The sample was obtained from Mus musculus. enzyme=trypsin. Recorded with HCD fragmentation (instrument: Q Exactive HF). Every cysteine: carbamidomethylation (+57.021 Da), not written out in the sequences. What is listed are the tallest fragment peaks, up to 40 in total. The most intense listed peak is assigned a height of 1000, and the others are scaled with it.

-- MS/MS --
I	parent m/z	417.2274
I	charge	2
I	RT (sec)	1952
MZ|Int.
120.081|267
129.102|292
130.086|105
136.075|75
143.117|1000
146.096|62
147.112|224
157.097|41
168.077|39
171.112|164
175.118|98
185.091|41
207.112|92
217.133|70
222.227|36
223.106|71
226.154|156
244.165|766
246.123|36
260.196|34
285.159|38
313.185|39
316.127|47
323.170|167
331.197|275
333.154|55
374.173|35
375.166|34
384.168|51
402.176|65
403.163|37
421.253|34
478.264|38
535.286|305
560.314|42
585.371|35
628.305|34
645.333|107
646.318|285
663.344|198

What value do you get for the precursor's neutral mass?
In daltons, 832.440, from (m/z − 1.00728) × 2.

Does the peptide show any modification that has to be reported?
No, none to report.

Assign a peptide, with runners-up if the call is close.
GLQGFSPK - 99%

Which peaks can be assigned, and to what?
143.117 a2; 244.165 y2; 535.286 y5; 129.102 y1-H2O; 646.318 y6-NH3; 331.197 y3; 120.081 F immonium; 147.112 y1; 663.344 y6; 323.170 y6-H2O++; 171.112 b2; 226.154 y2-H2O; 645.333 y6-H2O; 130.086 y1-NH3; 333.154 int. QGF; 185.091 int. SP; 157.097 int. SP-CO; 313.185 y3-H2O; 478.264 y4

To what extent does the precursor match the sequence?
That is an error of -4.9 ppm, since the calculated m/z is 417.2294.